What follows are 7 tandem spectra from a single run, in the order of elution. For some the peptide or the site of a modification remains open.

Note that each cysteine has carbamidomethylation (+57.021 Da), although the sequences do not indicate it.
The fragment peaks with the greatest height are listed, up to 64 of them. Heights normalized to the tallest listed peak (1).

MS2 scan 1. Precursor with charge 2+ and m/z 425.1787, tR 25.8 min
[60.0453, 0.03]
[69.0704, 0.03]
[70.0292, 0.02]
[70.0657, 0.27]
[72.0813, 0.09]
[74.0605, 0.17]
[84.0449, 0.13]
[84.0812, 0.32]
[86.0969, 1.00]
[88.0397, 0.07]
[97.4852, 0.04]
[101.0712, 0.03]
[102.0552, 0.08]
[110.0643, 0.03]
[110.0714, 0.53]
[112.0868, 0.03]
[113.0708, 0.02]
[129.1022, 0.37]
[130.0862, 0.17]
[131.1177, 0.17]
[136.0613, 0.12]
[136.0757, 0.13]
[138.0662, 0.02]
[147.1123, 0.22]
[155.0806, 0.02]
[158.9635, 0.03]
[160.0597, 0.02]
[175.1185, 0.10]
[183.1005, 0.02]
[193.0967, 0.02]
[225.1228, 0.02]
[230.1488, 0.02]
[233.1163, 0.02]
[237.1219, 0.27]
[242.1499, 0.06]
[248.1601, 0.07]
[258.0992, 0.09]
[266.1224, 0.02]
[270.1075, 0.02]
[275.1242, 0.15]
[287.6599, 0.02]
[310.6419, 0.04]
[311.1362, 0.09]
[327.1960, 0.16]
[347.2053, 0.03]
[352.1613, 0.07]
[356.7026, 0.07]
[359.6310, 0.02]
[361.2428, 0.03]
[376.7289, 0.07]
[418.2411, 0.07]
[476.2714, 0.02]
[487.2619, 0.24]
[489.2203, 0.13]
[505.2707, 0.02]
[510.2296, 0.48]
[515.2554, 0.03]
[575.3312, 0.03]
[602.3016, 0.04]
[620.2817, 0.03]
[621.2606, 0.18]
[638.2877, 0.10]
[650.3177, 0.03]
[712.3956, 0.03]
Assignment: TYS[Phospho]ATAR, probability 70%; else T[Phospho]YSATAR, probability 20%
These differ only in where the modification sits.
Fragment matches under the best match: 74.0605 [a1]; 112.0868 [Imm-R-NH3]; 136.0757 [Imm-Y]; 175.1185 [y1]; 237.1219 [a2]; 347.2053 [y3]; 418.2411 [y4]; 487.2619 [y5-H3PO4]; 650.3177 [y6-H3PO4]
Likely interfering peptide: HHVDITK, 2+, precursor 425.23. Ions: 147.1123 [y1]; 248.1601 [y2]; 275.1242 [b2]; 361.2428 [y3]; 476.2714 [y4]; 489.2203 [b4]; 602.3016 [b5]; 712.3956 [y6]

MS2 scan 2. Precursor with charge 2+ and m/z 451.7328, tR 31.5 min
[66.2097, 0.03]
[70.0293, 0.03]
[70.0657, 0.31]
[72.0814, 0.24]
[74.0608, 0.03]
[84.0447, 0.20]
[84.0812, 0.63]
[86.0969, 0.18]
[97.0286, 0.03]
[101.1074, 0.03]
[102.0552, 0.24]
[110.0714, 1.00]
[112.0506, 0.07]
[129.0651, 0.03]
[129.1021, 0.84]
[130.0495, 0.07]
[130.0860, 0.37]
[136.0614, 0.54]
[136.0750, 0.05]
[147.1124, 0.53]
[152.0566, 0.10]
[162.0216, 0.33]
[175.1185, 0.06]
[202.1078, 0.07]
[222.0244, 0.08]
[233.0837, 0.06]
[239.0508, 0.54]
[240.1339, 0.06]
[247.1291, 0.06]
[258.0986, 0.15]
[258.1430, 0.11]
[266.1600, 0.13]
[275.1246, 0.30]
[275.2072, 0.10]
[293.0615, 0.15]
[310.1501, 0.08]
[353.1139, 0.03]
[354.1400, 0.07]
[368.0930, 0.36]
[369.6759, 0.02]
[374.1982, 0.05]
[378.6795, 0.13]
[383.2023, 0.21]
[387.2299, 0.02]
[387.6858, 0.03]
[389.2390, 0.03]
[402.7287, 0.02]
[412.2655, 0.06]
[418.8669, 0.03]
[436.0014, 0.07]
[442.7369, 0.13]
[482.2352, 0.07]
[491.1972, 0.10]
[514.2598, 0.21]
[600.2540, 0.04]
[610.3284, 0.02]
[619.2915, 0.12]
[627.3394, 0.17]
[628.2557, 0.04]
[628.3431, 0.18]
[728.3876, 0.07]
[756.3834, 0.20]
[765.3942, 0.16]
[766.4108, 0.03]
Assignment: HHSEHKK, probability 90%
Fragment matches: 84.0447 [Imm-E-H2O]; 84.0812 [Imm-K-NH3]; 101.1074 [Imm-K]; 102.0552 [Imm-E]; 110.0714 [Imm-H]; 129.1021 [y1-H2O]; 130.0860 [y1-NH3]; 147.1124 [y1]; 247.1291 [a2]; 275.1246 [b2]; 275.2072 [y2]; 354.1400 [int HSE]; 369.6759 [b6-H2O²⁺]; 374.1982 [y6-H2O²⁺]; 378.6795 [b6²⁺]; 383.2023 [y6²⁺]; 412.2655 [y3]; 482.2352 [int SEHK]; 491.1972 [b4]; 610.3284 [y5-H2O]; 628.2557 [b5]; 628.3431 [y5]; 765.3942 [y6]

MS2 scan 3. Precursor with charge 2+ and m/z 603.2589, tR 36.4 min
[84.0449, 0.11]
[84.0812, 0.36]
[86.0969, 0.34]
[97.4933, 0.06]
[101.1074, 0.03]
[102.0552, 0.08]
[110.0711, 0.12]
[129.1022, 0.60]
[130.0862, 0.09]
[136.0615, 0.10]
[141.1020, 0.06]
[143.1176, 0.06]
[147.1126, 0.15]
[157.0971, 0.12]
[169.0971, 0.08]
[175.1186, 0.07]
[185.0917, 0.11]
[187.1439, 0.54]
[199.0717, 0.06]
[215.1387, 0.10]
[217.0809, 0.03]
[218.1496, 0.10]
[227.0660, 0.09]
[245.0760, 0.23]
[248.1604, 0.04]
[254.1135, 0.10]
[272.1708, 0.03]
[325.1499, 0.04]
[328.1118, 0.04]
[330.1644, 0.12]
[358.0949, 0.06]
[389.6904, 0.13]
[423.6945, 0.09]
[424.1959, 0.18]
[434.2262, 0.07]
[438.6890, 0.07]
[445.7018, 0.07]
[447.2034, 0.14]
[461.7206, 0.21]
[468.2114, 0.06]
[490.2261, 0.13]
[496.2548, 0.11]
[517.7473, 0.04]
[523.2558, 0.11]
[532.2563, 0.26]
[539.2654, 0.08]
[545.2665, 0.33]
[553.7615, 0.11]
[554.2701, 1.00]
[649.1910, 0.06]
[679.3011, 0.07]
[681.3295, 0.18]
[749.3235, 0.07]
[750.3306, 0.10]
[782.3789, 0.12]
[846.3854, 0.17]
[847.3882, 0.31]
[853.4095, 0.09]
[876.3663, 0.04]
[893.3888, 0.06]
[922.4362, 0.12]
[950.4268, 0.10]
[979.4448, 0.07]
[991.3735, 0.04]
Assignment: TIDVFDGS[Phospho]SGK, probability 65%; else TIDVFDGSS[Phospho]GK, probability 25%
These differ only in where the modification sits.
Fragment matches under the best match: 84.0812 [Imm-K-NH3]; 86.0969 [Imm-L/I]; 101.1074 [Imm-K]; 129.1022 [y1-H2O]; 130.0862 [y1-NH3]; 147.1126 [y1]; 187.1439 [a2]; 215.1387 [b2]; 330.1644 [b3]; 389.6904 [y8-H3PO4²⁺]; 447.2034 [y9-H3PO4²⁺]; 554.2701 [prec-H3PO4²⁺]; 679.3011 [y7-H3PO4]; 893.3888 [y9-H3PO4]; 991.3735 [y9]

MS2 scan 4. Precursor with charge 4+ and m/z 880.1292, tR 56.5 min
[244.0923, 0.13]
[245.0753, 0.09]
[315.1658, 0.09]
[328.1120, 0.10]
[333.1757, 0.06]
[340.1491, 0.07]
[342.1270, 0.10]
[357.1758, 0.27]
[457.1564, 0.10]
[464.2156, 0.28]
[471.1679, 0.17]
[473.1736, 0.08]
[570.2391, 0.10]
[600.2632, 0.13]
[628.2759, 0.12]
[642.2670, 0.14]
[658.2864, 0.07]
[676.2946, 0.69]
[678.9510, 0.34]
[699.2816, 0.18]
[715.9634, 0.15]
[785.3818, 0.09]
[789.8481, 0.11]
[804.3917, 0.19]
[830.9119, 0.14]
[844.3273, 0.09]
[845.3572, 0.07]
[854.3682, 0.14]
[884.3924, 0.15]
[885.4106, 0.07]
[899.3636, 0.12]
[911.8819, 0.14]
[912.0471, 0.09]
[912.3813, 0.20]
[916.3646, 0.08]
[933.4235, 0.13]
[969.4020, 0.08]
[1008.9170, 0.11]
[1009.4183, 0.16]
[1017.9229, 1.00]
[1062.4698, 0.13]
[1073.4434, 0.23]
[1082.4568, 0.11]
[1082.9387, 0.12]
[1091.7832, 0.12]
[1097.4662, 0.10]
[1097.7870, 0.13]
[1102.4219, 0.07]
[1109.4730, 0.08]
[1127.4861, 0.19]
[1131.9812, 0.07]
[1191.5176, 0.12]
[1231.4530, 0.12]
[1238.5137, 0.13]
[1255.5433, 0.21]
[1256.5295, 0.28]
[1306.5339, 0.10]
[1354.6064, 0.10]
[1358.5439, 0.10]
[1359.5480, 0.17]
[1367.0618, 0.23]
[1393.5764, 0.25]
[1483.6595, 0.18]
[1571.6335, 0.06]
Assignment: NLENEGKPEDEVEPDDEGKSDEEEKPDMEGK, probability 99%
Fragment matches: 244.0923 [int EN]; 245.0753 [int ED]; 315.1658 [y3-H2O]; 328.1120 [int PDD]; 333.1757 [y3]; 340.1491 [b3-NH3]; 342.1270 [int PED]; 357.1758 [b3]; 457.1564 [int EPDD]; 464.2156 [y4]; 471.1679 [int PEDE]; 570.2391 [int PEDEV]; 600.2632 [b5]; 628.2759 [b11²⁺]; 642.2670 [int PDDEGK]; 658.2864 [y6-H2O]; 676.2946 [y6]; 678.9510 [y18³⁺]; 699.2816 [int PEDEVE]; 785.3818 [b7]; 789.8481 [y14²⁺]; 804.3917 [y7]; 845.3572 [y15-H2O²⁺]; 854.3682 [y15²⁺]; 911.8819 [y16²⁺]; 912.3813 [y16²⁺ 13C]; 933.4235 [y8]; 969.4020 [y17²⁺]; 1008.9170 [y18-H2O²⁺]; 1009.4183 [y18-NH3²⁺]; 1017.9229 [y18²⁺]; 1062.4698 [y9]; 1073.4434 [y19-H2O²⁺]; 1082.4568 [y19²⁺]; 1097.4662 [y29³⁺]; 1109.4730 [b10-NH3]; 1131.9812 [y20²⁺]; 1191.5176 [y10]; 1238.5137 [b11-NH3]; 1255.5433 [b11]; 1306.5339 [y11]; 1354.6064 [b12]; 1358.5439 [y24-NH3²⁺]; 1367.0618 [y24²⁺]; 1393.5764 [y12]; 1483.6595 [b13]

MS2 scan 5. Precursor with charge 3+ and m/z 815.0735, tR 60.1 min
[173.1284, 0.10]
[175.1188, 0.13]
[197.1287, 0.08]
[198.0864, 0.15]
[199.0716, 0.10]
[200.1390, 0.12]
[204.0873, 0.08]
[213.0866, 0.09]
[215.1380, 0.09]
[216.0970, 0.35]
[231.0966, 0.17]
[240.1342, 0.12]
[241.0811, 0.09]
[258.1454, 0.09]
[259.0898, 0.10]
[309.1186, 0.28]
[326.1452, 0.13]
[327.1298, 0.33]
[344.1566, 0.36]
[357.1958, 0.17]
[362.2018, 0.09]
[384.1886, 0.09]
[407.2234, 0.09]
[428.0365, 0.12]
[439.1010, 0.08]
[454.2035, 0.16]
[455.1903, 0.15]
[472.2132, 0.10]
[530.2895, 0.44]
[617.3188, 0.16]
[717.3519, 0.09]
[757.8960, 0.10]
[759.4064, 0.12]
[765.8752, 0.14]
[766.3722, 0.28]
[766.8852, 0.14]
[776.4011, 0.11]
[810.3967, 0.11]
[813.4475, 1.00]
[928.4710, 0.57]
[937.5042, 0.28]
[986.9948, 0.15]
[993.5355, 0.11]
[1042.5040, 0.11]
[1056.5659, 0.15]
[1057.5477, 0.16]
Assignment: QSQQPMKPVS[Phospho]PVKDPVSPASQK, probability 90%
Fragment matches: 197.1287 [int PV]; 198.0864 [b2-H2O]; 199.0716 [b2-NH3]; 213.0866 [int DP]; 216.0970 [b2]; 258.1454 [y2-NH3]; 326.1452 [b3-H2O]; 327.1298 [b3-NH3]; 344.1566 [b3]; 357.1958 [int PMK]; 362.2018 [y3]; 384.1886 [int PASQ]; 407.2234 [y8²⁺]; 454.2035 [b4-H2O]; 455.1903 [b4-NH3]; 472.2132 [b4]; 530.2895 [y5]; 617.3188 [y6]; 759.4064 [y15-H3PO4²⁺]; 766.8852 [b14-H3PO4²⁺]; 810.3967 [b7-H2O]; 813.4475 [y8]; 928.4710 [y9]; 937.5042 [y18-H3PO4²⁺]; 1056.5659 [y10]

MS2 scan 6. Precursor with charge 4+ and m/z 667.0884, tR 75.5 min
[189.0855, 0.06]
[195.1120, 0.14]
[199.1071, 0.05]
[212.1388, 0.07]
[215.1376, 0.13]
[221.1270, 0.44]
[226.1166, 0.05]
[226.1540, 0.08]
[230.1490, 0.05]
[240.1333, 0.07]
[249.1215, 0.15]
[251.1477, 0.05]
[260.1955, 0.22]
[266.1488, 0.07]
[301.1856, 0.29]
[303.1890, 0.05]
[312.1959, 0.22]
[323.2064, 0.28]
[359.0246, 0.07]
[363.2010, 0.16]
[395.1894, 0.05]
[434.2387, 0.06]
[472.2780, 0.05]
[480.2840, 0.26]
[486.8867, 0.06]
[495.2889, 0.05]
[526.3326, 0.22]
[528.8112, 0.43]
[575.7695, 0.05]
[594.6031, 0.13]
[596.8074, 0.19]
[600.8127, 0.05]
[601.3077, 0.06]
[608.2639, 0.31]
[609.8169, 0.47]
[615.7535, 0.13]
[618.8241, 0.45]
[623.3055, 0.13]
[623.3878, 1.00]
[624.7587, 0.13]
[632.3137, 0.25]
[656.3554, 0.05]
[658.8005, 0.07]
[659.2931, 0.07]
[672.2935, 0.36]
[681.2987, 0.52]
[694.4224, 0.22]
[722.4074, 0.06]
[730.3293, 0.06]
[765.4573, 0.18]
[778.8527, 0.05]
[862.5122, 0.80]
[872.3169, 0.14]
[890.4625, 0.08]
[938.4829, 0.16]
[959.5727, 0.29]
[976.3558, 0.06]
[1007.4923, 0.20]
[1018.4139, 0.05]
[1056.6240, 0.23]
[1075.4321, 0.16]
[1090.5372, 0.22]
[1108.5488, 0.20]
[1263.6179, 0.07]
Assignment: FTPPAESGS[Phospho]PSKETLPPPAAPPKPGK, probability 60%; else FTPPAESGSPS[Phospho]KETLPPPAAPPKPGK, probability 15%; else FTPPAES[Phospho]GSPSKETLPPPAAPPKPGK, probability 5%; else FTPPAESGSPSKET[Phospho]LPPPAAPPKPGK, probability 5%
These differ only in where the modification sits.
Fragment matches under the best match: 195.1120 [int PP]; 199.1071 [int TP]; 215.1376 [int TL]; 221.1270 [a2]; 226.1540 [int PK]; 240.1333 [int PAA]; 249.1215 [b2]; 266.1488 [int PPA]; 301.1856 [y3]; 312.1959 [y6²⁺]; 323.2064 [int PPK]; 363.2010 [int PPPA]; 395.1894 [int PPAE]; 434.2387 [int PPPAA]; 472.2780 [int KETL]; 480.2840 [y10²⁺]; 526.3326 [y5]; 528.8112 [y11²⁺]; 623.3878 [y6]; 624.7587 [b12-H2O²⁺]; 656.3554 [int PSKETL]; 694.4224 [y7]; 730.3293 [b7]; 765.4573 [y8]; 862.5122 [y9]; 959.5727 [y10]; 1056.6240 [y11]

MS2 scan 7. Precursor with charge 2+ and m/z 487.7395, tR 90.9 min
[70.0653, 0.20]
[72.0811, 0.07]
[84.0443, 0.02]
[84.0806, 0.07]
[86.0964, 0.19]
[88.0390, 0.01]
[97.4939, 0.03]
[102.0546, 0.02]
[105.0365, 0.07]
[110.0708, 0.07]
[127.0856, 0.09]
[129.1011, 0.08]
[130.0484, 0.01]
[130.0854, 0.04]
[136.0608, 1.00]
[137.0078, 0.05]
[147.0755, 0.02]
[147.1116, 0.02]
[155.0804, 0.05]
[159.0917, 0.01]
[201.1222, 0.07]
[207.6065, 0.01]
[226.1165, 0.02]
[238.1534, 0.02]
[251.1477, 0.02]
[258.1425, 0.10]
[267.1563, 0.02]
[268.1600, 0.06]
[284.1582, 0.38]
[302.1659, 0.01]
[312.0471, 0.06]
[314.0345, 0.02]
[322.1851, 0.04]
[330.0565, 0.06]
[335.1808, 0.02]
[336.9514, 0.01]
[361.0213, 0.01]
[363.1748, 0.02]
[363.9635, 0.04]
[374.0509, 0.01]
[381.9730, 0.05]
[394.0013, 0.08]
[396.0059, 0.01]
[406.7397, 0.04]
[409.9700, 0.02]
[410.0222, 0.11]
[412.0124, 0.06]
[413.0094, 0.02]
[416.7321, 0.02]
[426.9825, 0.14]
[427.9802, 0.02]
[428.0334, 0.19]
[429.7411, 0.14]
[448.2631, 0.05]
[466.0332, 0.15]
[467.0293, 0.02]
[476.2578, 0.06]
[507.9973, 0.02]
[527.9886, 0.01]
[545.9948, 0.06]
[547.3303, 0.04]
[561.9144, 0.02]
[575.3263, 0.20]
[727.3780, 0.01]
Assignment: GPAHLVTS[Phospho]L, probability 90%; else GPAHLVT[Phospho]SL, probability 10%
These differ only in where the modification sits.
Fragment matches under the best match: 70.0653 [Imm-P]; 72.0811 [Imm-V]; 86.0964 [Imm-L/I]; 110.0708 [Imm-H]; 127.0856 [a2]; 155.0804 [b2]; 201.1222 [y2-H3PO4]; 226.1165 [b3]; 302.1659 [y3-H3PO4]; 322.1851 [int AHL]; 335.1808 [a4]; 363.1748 [b4]; 448.2631 [a5]; 476.2578 [b5]; 547.3303 [a6]; 575.3263 [b6]

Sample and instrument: Organisms in this study: Macaca mulatta and Rattus norvegicus. Recorded for this sample: material: dorsolateral prefrontal cortex; time: 7 years of age; age group: young; extract: heat-stable fraction, TiO2 phosphopeptide enrichment. Digestion enzyme: trypsin. Spectra were acquired on Q Exactive.